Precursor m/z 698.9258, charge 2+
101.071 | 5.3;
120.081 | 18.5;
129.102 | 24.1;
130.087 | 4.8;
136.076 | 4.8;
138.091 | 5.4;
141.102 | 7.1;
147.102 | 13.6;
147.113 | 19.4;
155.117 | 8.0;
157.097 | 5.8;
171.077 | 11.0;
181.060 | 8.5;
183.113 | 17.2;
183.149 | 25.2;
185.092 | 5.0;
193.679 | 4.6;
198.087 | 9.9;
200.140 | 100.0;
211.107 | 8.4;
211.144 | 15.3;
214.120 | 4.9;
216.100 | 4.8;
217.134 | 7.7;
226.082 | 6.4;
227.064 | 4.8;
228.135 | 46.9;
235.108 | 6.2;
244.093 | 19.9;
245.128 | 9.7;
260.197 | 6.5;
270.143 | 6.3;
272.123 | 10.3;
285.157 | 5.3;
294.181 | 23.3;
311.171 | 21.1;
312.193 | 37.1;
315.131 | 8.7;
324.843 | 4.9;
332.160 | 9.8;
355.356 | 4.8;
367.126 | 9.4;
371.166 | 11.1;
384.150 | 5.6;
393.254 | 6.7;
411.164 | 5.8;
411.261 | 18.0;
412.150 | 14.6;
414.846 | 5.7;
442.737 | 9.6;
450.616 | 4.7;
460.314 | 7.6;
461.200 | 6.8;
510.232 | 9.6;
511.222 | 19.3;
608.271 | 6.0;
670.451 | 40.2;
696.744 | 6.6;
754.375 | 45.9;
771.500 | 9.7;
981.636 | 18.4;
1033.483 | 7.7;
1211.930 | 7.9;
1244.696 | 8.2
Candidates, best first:
#1 NLTSPLTPITVIK	secure
Elemental formula: C64H113N15O19
Intensity explained: 45%
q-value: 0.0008
Protein: exo-alpha-sialidase (HMPREF9195_01908, A0AA87TG14)
Neutral mass: 1395.837 Da
Order taken from the database: N1-L2, T3-S4, P5-L6, P8-I9, T10-V11
Ions assigned:
a2: 200.140
b2: 228.135
y6: 670.451
int PLT: 312.193
y1-18: 129.102
int PLT-18: 294.181
b3-18: 311.171
y1: 147.113
y9: 981.636
int PITV: 411.261
y7: 771.500
b2-17: 211.107
y4: 460.314
y2: 260.197
y1-17: 130.087

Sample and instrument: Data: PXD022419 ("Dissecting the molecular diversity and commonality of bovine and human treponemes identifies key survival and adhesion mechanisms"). The sample: material: cell pellet. Digestion protease: trypsin. Analysis was carried out on Q Exactive.